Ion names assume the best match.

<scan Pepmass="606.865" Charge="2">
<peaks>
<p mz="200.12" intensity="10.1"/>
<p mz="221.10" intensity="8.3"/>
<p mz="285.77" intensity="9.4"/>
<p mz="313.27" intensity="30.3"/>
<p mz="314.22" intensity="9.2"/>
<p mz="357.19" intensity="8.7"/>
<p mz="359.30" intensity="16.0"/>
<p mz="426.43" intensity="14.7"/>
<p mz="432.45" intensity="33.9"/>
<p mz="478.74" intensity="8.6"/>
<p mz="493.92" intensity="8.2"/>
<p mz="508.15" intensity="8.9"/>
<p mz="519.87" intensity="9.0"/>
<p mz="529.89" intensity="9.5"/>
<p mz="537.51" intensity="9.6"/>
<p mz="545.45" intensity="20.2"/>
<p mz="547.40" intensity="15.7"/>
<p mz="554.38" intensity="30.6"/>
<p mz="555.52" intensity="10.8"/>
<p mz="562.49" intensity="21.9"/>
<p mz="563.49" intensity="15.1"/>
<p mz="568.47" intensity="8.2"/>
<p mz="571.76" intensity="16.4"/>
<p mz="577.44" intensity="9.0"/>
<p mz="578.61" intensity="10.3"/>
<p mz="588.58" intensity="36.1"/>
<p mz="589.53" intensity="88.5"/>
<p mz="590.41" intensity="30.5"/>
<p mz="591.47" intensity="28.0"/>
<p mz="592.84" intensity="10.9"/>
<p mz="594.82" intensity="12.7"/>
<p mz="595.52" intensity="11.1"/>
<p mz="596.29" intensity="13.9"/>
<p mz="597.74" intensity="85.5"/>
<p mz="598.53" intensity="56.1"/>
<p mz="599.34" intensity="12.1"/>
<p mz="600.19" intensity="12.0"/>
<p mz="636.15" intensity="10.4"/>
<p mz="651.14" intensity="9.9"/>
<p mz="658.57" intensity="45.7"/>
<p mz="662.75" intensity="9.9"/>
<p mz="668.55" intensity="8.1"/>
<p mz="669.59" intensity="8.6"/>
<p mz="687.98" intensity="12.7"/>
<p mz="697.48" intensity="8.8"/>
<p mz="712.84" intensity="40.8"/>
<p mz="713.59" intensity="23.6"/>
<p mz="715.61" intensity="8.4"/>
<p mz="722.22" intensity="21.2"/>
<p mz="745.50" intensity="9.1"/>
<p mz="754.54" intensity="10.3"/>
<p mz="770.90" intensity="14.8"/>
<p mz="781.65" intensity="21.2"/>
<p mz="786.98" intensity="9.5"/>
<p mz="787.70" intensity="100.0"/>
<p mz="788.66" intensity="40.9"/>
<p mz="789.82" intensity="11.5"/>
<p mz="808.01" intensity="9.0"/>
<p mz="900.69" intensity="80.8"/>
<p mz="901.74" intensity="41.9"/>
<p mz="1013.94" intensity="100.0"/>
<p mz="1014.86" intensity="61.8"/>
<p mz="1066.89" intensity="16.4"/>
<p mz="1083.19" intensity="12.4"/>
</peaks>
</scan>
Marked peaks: 432.45 is y4 | 545.45 is y5 | 658.57 is y6 | 787.70 is y7 | 900.69 is y8 | 1013.94 is y9 | 571.76 is y10²⁺ | 200.12 is b2 | 313.27 is b3 | 426.43 is b4 | 668.55 is b6 | 781.65 is b7 | 1066.89 is b10 | 537.51 is b5-H2O | 597.74 is p-H2O²⁺ | 788.66 is y7+i | 901.74 is y8+i | 1014.86 is y9+i
Candidate peptides:
1. AQLLEILDGLK (confidence 99%)
Calculated mass: 1211.7125 Da | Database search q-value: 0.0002 | Order not shown by the fragments: D8-L10

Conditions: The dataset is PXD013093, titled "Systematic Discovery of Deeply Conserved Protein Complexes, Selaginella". Organism(s): Selaginella moellendorffii. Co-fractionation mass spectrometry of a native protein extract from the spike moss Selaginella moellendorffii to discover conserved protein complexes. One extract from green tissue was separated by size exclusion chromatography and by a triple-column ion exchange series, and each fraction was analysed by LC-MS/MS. Recorded for this sample: run type: fraction series; material: green tissue; extract: native protein extract, size exclusion chromatography; fraction: SEC fraction 04. The proteins had been digested by trypsin. The instrument was Orbitrap Fusion Lumos. Expect fragment mass errors of up to 0.5 m/z.